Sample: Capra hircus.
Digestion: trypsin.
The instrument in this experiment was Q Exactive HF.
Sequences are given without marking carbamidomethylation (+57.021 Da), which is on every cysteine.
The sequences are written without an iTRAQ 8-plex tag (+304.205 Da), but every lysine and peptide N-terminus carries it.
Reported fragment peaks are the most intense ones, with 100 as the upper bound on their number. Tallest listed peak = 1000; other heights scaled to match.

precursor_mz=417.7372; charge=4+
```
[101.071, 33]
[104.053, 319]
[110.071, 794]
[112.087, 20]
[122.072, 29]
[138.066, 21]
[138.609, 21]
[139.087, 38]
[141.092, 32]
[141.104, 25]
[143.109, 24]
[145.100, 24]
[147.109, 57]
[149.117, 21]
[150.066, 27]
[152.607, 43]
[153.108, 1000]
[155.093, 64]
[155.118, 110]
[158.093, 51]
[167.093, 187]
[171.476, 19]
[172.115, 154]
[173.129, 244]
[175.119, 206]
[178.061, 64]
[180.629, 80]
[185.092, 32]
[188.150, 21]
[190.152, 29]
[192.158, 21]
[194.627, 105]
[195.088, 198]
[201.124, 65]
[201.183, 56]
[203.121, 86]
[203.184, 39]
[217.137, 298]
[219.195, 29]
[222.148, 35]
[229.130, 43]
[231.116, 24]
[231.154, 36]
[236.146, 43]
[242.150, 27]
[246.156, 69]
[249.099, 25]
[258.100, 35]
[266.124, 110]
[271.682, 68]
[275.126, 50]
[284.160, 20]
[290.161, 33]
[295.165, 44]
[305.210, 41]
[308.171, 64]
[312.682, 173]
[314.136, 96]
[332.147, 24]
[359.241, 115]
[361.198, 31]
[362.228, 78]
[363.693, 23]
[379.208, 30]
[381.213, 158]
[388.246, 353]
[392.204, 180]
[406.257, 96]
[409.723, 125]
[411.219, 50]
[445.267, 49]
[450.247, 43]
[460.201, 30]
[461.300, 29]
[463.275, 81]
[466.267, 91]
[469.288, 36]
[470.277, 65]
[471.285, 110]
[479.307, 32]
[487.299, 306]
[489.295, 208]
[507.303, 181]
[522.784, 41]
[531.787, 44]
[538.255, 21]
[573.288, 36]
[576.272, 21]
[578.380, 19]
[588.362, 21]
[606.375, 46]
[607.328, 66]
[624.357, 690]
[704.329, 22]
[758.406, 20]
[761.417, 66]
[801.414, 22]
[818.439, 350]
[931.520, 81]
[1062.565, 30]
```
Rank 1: TTVMIGHHQLAR
Estimated confidence: high, 99%
Modifications: only the fixed ones
Elemental formula: C65[13C]7H122N23[15N]O19S
Theoretical neutral mass: 1666.9244 Da
Precursor error: -2.8 ppm
Matched intensity: 58%
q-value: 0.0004
Observed mass: 1666.920 Da
Fragment assignments:
  110.071 imm(H)
  624.357 y5
  818.439 y7
  104.053 imm(M)
  487.299 y4
  173.129 internal-TV-CO
  489.295 b2-H2O
  175.119 y1
  195.088 internal-GH
  167.093 internal-GH-CO
  507.303 b2
  312.682 y5^2
  381.213 y6^2
  409.723 y7^2
  359.241 y3
  266.124 internal-HQ
  406.257 b1
  466.267 y8^2
  203.121 internal-VM-CO
  931.520 y8
  246.156 y2
  607.328 y5-NH3
  761.417 y6
  470.277 y4-NH3
  201.124 internal-TV
  308.171 internal-IGH
  158.093 y1-NH3
  275.126 internal-HH
  606.375 b3
  531.787 y9^2
  229.130 y2-NH3
  450.247 internal-HQLA
  305.210 tag ion
  469.288 y4-H2O
  101.071 imm(Q)
  479.307 a2
  379.208 internal-HQL
  1062.565 y9
  242.150 internal-QL
  332.147 internal-GHH
  231.116 internal-VM
  801.414 y7-NH3
  588.362 b3-H2O
  112.087 imm(R-NH3)
  578.380 a3